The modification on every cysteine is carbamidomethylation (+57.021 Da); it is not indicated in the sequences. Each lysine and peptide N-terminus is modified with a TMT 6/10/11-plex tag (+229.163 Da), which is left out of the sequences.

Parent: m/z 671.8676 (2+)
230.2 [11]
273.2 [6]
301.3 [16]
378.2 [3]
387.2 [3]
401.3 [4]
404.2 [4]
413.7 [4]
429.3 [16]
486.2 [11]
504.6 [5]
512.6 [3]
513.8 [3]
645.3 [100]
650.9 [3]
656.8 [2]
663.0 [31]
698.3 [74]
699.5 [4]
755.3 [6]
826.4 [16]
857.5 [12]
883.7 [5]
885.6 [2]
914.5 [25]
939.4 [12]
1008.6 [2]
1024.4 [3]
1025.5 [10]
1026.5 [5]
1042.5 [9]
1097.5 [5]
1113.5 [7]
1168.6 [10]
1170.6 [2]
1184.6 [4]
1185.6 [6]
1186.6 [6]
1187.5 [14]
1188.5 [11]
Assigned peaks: 404.2 y4, 645.3 y7, 857.5 y9, 914.5 y10, 1042.5 y11, 301.3 b1, 429.3 b2, 486.2 b3, 698.3 b5, 755.3 b6, 826.4 b7, 939.4 b8, 1026.5 b9, 1097.5 b10, 1168.6 b11, 387.2 y4-17, 1024.4 y11-18, 1025.5 y11-17, 1008.6 b9-18, 273.2 a1, 401.3 a2, 663.0 precursor-18^2+
Candidate peptides:
1. AQGPDGAISAAR - 0.99
Formula: C53[13C]4H96N17[15N]O19
Backbone bonds with an ion: 10 of 11
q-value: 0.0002
From protein: Nicotinate phosphoribosyltransferase (PAPYR_260, A0ABQ8UV92)
Location: 172-183
Species: Paratrimastix pyriformis
Neutral mass: 1341.721 Da
Residues whose order the peaks leave open: P4-D5

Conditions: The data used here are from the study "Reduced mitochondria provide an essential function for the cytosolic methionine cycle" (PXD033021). The sample comes from Paratrimastix pyriformis. Recorded for this sample: material: cells; tmt channels: differential centrifugation subcellular fractions (LOPIT). The peptides result from digestion with trypsin. Run on Orbitrap Fusion, fragmented with CID. Fragment m/z values are accurate only to about 0.5.